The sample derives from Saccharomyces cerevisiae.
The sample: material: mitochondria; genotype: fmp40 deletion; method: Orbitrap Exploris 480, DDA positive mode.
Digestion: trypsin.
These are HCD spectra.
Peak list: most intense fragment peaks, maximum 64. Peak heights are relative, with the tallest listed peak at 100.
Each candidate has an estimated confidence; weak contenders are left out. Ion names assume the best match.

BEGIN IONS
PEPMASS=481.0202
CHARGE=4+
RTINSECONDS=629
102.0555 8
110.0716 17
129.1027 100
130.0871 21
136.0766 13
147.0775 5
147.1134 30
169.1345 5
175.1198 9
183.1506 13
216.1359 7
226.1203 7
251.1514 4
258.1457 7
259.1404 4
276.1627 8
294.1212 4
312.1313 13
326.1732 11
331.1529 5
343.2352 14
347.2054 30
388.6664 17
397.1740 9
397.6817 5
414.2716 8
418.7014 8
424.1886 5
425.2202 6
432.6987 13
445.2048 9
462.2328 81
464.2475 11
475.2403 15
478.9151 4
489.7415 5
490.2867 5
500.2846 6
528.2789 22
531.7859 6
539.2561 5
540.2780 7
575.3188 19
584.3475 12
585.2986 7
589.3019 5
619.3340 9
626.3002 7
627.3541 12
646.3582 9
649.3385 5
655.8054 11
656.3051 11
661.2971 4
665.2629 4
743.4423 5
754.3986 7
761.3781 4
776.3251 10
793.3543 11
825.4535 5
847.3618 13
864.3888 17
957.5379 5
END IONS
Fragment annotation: 147.1134 (y1 +K); 343.2352 (y3 +PV); 414.2716 (y4 +A); 743.4423 (y7 +SNK); 957.5379 (y9 +DV); 584.3475 (y11^2+ +PL); 312.1313 (b3 +SSH); 425.2202 (b4 +L); 539.2561 (b5 +N); 626.3002 (b6 +S); 754.3986 (b7 +K); 540.2780 (b10^2+ +PLD); 129.1027 (y1-18); 130.0871 (y1-17); 294.1212 (b3-18); 147.0775 (a2); 326.1732 (internal-PLD); 110.0716 (H immonium)
Possible peptides:
* SSHLNSKPLDVSNKAPVK (0.99)
Formula: C83H141N25O27; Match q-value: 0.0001; Protein match: Protein CBP3, mitochondrial (CBP3, P21560); Protein positions: 51-68; Precursor neutral mass: 1920.052 Da; Residues whose order the peaks leave open: S1-H3, P8-L9, S12-K14, P16-V17